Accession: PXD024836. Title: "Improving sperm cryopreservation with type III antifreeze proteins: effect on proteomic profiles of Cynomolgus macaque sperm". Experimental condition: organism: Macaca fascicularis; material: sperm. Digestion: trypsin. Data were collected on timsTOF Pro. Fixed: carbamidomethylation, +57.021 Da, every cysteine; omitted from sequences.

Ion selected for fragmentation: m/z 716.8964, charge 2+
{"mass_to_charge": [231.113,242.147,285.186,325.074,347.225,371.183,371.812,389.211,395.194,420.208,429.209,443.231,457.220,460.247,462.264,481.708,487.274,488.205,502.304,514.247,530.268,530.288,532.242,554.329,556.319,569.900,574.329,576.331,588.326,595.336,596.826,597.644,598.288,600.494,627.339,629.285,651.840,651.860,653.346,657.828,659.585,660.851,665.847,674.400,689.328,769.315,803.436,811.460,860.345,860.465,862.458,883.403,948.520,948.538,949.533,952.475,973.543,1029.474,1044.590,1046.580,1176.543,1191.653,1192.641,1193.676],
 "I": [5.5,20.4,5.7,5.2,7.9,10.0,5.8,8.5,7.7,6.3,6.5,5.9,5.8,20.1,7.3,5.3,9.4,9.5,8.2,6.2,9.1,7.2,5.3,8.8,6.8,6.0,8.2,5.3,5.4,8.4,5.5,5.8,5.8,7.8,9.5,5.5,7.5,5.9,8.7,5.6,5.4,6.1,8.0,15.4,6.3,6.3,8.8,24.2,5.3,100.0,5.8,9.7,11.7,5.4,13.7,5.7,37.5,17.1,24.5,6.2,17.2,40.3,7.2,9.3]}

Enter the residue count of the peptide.
13 amino acid residues.

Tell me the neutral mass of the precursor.
Neutral mass = 2 × (m/z − 1.00728) = 1431.778 Da.

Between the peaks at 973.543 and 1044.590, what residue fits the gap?
Peak-to-peak difference 71.047; matches alanine (A), residue mass 71.037.

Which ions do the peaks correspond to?
347.225 y3, 674.400 y6, 803.436 y7, 860.465 y8, 973.543 y9, 487.274 y9(2+), 1044.590 y10, 1191.653 y11, 242.147 b2, 389.211 b3, 460.247 b4, 651.840 y12-NH3(2+), 443.231 b4-NH3, 556.319 b5-NH3

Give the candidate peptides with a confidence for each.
{"LQFALGEVEVLSK": 0.99}

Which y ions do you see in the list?
y3, y6, y7, y8, y9, y10 and y11.